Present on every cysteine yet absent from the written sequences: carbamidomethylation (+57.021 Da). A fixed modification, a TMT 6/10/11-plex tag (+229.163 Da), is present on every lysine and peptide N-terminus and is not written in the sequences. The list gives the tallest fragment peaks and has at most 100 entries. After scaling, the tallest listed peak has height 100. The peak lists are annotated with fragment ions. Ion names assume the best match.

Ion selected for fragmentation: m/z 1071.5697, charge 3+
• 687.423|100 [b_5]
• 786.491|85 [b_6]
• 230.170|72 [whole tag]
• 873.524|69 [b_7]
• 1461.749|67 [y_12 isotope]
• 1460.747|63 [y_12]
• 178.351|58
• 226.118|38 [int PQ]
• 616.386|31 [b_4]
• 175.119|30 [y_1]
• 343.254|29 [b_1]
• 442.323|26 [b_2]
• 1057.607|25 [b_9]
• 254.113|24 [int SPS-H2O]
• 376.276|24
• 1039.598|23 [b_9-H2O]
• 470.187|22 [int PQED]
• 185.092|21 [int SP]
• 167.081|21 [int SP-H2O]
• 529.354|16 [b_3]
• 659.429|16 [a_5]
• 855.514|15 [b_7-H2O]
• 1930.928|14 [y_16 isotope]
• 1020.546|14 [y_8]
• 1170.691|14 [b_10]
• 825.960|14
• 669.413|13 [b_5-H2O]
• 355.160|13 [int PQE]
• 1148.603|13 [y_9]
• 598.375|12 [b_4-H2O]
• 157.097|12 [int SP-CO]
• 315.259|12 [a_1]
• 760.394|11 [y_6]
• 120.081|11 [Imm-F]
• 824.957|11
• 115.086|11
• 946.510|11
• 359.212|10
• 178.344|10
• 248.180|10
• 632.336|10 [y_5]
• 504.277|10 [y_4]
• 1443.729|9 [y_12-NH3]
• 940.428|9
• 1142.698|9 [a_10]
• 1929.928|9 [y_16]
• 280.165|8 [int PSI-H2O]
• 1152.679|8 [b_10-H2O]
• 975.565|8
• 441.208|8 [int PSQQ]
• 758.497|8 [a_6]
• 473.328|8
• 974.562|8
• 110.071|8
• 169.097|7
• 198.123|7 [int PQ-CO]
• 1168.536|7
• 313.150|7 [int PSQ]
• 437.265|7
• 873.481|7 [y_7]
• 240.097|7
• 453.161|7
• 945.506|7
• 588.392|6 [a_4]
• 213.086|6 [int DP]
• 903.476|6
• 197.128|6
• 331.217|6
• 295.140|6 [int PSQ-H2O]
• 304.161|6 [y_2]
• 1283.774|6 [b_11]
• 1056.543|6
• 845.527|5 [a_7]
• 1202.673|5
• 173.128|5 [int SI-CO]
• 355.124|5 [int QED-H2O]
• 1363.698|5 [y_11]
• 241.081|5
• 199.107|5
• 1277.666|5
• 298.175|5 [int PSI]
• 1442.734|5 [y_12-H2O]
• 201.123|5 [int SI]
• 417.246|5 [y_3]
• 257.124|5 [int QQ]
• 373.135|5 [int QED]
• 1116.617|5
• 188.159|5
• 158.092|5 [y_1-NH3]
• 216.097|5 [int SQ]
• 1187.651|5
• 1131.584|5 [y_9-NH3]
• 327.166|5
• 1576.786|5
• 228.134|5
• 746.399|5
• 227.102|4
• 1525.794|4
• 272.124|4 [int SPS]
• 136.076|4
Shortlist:
#1 LVSSAVSPSIIPQEDPSQQFLQQSLER: 99%
Modifications: only the fixed ones | Formula: C138[13C]4H231N36[15N]O47 | Share of listed intensity explained: 78% | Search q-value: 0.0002 | Protein match: Integrator complex subunit 4 (INTS4, Q96HW7) | Taxon: Homo sapiens | Precursor neutral mass: 3211.687 Da
Probable second peptide in the scan: EFSMTDIDLTTLNISGR, charge 2, m/z 1071.55; its peaks: b_6 = 940.428 | y_9 = 974.562 | b_8 = 1168.536 | y_11 = 1202.673

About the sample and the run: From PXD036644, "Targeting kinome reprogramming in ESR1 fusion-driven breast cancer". Species listed for the study: Homo sapiens and Mus musculus. Cryo-pulverized tumors lysed in 8M urea, LysC/trypsin digested, TMT11 labelled, high-pH RP fractionated (96 to 25 fractions); Fe-NTA phosphopeptide enrichment; Easy-nLC 1200 with Orbitrap Fusion Lumos, HCD. Sample conditions: material: patient-derived xenograft tumor; clinical group: ER-positive breast cancer; fraction: 05. The proteins were cleaved with trypsin. The spectra were recorded with HCD fragmentation.